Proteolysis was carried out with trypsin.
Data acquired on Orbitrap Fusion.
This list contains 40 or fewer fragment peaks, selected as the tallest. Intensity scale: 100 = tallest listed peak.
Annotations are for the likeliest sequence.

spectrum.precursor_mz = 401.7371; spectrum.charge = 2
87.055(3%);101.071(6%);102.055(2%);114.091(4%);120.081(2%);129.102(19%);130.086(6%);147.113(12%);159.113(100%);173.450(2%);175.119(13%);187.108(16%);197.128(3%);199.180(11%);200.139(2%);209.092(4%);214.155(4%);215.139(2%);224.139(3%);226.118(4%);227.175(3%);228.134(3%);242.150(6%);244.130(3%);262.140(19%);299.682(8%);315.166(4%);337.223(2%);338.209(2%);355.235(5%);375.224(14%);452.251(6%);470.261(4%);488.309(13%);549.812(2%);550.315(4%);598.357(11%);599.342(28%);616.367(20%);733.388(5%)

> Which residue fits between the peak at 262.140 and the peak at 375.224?
The two peaks differ by 113.084; this matches leucine or isoleucine (L/I), residue mass 113.084.

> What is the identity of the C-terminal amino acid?
Lysine (K).

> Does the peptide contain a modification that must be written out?
None to report.

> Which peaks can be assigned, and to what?
y1	147.113
y2	262.140
y3	375.224
y4	488.309
y5	616.367
b2	187.108
b3	315.166
y1-H2O	129.102
y1-NH3	130.086
y2-H2O	244.130
y5-H2O	598.357
y5-NH3	599.342
y5-H2O++	299.682
a2	159.113
int. LL-CO	199.180
int. VQ-CO	200.139
int. QL-CO	214.155
int. LL	227.175
int. VQ	228.134
int. QL	242.150
int. QLL	355.235
int. QLLD	470.261
immonium Q	101.071

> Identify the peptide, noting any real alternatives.
SVQLLDK (very high, 99%)

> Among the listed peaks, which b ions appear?
b2 and b3.

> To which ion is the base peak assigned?
That's a2 at m/z 159.113, in other words the first 2 residues (SV), charge 1+, minus CO.